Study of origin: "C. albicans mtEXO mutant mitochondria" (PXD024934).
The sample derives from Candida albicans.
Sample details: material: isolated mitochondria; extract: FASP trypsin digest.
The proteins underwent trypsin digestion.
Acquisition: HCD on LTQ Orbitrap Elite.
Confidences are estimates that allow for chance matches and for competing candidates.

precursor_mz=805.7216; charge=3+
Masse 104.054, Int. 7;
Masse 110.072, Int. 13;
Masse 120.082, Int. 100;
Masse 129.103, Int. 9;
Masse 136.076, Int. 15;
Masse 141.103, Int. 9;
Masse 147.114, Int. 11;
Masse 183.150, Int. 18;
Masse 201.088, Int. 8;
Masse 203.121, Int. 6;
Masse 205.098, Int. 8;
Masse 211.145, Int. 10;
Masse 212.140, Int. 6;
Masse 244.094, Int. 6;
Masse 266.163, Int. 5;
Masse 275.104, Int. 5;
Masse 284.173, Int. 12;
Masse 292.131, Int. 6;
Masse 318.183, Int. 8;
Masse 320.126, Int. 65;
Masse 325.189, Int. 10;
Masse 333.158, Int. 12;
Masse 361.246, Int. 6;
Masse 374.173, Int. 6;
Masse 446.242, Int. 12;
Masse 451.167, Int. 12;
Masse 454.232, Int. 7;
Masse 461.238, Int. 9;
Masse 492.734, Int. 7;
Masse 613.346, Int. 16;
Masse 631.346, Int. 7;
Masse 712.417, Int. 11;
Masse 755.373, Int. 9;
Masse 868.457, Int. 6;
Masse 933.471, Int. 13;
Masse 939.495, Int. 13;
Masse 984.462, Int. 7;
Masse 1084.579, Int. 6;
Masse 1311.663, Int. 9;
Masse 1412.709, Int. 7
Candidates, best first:
1) DGFMVPINETGDSIAIEDQVHK (very likely)
PTMs: none
Calculated monoisotopic mass: 2414.1424 Da
Bond coverage: 10 of 21
Protein: JAB1/MPN/MOV34 metalloenzyme domain-containing protein (CAALFM_C502660CA, Q5AG96)
Measured neutral mass: 2414.143 Da
Fragment ions: 104.054 [imm(M)], 110.072 [imm(H)], 120.082 [imm(F)], 129.103 [y1-H2O+], 147.114 [y1+], 183.150 [internal PI-CO], 205.098 [internal GF], 211.145 [internal PI], 244.094 [internal NE], 266.163 [y2-H2O+], 284.173 [y2+], 292.131 [a3+], 320.126 [b3+], 325.189 [internal PIN], 451.167 [b4+], 454.232 [internal PINE], 755.373 [y6+], 868.457 [y7+], 933.471 [y17++], 939.495 [y8+], 1311.663 [y12+], 1412.709 [y13+]